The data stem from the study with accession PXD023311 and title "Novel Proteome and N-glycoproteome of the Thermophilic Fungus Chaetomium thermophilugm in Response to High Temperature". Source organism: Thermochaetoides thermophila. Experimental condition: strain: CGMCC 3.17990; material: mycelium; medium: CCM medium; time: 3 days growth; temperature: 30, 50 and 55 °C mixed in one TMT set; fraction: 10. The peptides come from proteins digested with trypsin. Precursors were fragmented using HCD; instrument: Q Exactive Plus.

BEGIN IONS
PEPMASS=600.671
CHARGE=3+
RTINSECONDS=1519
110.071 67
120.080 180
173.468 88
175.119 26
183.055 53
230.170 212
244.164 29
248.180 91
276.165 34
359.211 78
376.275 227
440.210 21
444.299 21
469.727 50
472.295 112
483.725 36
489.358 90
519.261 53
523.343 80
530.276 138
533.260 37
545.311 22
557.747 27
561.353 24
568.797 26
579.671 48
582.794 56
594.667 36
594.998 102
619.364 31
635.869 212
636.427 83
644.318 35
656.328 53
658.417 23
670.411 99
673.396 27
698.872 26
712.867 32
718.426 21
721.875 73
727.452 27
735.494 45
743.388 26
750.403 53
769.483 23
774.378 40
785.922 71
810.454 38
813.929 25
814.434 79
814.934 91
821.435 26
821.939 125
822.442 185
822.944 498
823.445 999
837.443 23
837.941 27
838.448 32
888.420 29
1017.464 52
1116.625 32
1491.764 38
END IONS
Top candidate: no confident match
Measured neutral mass: 1798.991 Da